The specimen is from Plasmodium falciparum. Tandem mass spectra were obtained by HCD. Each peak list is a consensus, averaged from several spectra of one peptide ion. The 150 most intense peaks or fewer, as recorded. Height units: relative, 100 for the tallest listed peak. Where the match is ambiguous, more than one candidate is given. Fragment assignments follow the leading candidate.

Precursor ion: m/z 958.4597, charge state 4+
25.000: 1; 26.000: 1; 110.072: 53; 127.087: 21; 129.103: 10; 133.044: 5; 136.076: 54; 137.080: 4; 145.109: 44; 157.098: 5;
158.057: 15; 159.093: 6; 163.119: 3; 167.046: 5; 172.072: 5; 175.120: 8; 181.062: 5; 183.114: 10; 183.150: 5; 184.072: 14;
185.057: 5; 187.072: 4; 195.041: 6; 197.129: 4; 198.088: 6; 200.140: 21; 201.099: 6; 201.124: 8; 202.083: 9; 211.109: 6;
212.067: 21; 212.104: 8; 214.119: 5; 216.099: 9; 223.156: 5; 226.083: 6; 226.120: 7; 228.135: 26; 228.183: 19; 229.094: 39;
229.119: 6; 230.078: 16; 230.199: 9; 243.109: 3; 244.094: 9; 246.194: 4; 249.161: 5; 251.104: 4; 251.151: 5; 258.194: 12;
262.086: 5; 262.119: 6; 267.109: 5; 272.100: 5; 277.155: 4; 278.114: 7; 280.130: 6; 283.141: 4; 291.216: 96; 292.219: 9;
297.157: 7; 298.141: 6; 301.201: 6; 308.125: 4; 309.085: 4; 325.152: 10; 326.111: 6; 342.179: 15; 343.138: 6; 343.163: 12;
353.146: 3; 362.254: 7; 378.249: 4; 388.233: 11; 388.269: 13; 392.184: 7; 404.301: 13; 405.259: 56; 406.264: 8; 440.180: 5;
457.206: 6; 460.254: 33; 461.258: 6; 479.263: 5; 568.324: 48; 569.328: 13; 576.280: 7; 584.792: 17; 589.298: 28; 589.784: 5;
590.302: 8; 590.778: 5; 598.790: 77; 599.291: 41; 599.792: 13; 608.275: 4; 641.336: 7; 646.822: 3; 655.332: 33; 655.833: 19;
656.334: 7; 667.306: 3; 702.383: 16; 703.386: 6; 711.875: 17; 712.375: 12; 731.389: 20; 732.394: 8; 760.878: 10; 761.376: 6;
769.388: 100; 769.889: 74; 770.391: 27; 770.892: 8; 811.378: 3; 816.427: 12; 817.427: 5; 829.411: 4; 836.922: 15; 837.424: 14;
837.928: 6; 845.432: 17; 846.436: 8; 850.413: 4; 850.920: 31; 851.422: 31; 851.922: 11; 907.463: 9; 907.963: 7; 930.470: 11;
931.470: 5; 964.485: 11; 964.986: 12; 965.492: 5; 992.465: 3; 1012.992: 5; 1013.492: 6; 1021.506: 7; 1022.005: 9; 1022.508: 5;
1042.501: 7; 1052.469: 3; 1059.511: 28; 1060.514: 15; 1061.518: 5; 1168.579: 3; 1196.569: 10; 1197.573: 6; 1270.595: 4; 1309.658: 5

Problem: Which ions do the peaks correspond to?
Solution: imm H (110.072), imm Y (136.076), imm Y iso1 (137.080), whole tag (145.109), IN-CO internal (200.140), NN-CO internal (201.099), LD-CO internal (201.124), DN-CO internal (202.083), NE-CO internal (216.099), HI-CO internal (223.156), NE-H2O internal (226.083), IN internal (228.135), NN internal (229.094), LD internal (229.119), DN internal (230.078), a1 (230.199), NE internal (244.094), YI-CO internal (249.161), HI internal (251.151), b1 (258.194), NM[+15.9949] internal (262.086), EH internal (267.109), YI internal (277.155), NY internal (278.114), y1 (291.216), y1 iso1 (292.219), INN internal (342.179), NNN internal (343.138), NID internal (343.163), y2-NH3 (388.233), LDY internal (392.184), y2 (405.259), y2 iso1 (406.264), NNID internal (457.206), b3 (460.254), b3 iso1 (461.258), HILD internal (479.263), y3 (568.324), y3 iso1 (569.328), b4 (589.298), b9-H2O 2+ (589.784), b4 iso1 (590.302), b9 2+ (598.790), b9 2+ iso1 (599.291), b9 2+ iso2 (599.792), b10-NH3 2+ (646.822), b10 2+ (655.332), b10 2+ iso1 (655.833), b10 2+ iso2 (656.334), b5 (702.383), b5 iso1 (703.386), b11 2+ (711.875), b11 2+ iso1 (712.375), y4 (731.389), y4 iso1 (732.394), b12-NH3 2+ (760.878), b12-NH3 2+ iso1 (761.376), b12 2+ (769.388), b12 2+ iso1 (769.889), b12 2+ iso2 (770.391), b12 2+ iso3 (770.892), b6 (816.427), b6 iso1 (817.427), y5 (845.432), y5 iso1 (846.436), b13 2+ (850.920), b13 2+ iso1 (851.422), b13 2+ iso2 (851.922), b14 2+ (907.463), b14 2+ iso1 (907.963), b7 (930.470), b7 iso1 (931.470), b15 2+ (964.485), b15 2+ iso1 (964.986), b15 2+ iso2 (965.492), y6 (992.465), b16-NH3 2+ (1012.992), b16-NH3 2+ iso1 (1013.492), b16 2+ (1021.506), b16 2+ iso1 (1022.005), b16 2+ iso2 (1022.508), y7-CH4SO (1042.501), b8 (1059.511), b8 iso1 (1060.514), b8 iso2 (1061.518), a9 (1168.579), b9 (1196.569), b9 iso1 (1197.573), y9-CH4SO (1270.595), b10 (1309.658)

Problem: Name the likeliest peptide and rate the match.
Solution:
- [+144.1021]-ISDEINNEHILDYINNIDNINNNM[+15.9949]NYYNK[+144.1021], probability 0.99